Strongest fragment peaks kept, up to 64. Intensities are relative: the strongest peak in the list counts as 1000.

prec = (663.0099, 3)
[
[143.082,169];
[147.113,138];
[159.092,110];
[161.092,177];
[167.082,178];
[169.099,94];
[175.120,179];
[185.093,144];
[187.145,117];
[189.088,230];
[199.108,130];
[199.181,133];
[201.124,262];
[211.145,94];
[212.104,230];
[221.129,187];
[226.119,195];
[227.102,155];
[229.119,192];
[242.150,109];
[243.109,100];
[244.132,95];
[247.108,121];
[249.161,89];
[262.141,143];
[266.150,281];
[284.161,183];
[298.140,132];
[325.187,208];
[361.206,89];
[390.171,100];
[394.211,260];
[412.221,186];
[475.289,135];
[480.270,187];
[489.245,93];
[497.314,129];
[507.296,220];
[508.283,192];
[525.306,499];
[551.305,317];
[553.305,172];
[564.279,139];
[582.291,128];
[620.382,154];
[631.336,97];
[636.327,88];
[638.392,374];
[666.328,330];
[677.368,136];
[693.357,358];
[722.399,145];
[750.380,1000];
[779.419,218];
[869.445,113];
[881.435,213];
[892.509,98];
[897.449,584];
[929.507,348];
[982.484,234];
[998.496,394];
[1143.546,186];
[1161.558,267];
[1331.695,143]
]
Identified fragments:
y(1) +K	147.11
y(2) +S[+27.9949]	262.14
y(3) +V	361.21
y(4) +F	508.28
y(6) +GQ	693.36
y(7) +G	750.38
y(8) +F	897.45
y(9) +T	998.50
y(10) +Y	1161.56
b(2) +ST	189.09
y(2)-H2O	244.13
y(10)-H2O	1143.55
b(7)-H2O	582.29
a(2)	161.09
internal-AGI	242.15
internal-GGQ	243.11
internal-PSV-H2O	266.15
internal-PSV	284.16
internal-PSVAG	412.22
internal-PSVAGI	525.31
Proposed peptide: STPSVAGIIYTFGGQFVS[+27.9949]K
ID confidence: highly likely, 90%
Modifications: formylation on S18 | Formula: C92H139N21O28 | Monoisotopic mass: 1986.0098 Da | Error: -1.0 ppm | Matched intensity: 41% | Bonds covered: 10 of 18 | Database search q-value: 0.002 | Observed mass: 1986.008 Da

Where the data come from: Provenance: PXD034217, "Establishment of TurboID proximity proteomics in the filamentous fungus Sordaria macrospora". Taxon: Sordaria macrospora. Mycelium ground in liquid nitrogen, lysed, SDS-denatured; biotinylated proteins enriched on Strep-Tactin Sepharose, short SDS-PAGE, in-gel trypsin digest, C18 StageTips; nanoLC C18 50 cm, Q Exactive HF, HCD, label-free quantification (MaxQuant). Experimental condition: material: mycelium; medium: Sordaria Westergaard's medium with 50 nM biotin and 40 mg/L arginine; time: 4 days growth; treatment: biotin boost 10 µM, 30 min; extract: biotin affinity purification (Strep-Tactin). Enzyme used for proteolysis: trypsin. Recorded on Q Exactive HF. The software merged each recognised isotope cluster into one peak at charge 1.